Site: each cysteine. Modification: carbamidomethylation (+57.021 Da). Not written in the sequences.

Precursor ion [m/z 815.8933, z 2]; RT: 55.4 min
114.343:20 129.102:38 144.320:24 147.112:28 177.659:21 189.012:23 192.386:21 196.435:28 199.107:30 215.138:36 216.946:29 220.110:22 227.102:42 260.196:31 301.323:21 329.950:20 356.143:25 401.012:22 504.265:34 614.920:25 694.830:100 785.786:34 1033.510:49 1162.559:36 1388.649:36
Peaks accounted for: 694.83 (y12²⁺), 1033.51 (y9), 227.10 (int EP), 129.10 (y1-H2O), 1162.56 (y10), 215.14 (a2), 1388.65 (y12), 504.27 (y4), 260.20 (y2), 199.11 (int EP-CO), 147.11 (y1), 356.14 (int EPE)
What it could be:
1. LEPEESNSQLDELK 0.90
Modified residues: none
Error: -0.8 ppm
Cleavages seen: 6 of 13
Observed mass: 1629.772 Da

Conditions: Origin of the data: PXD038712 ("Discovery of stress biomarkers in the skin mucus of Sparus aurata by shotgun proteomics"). Sample organism: Sparus aurata. Conditions of this sample: material: skin mucus; treatment: hypoxia. Proteolytic enzyme: trypsin. Measurements were performed with Q Exactive as the instrument.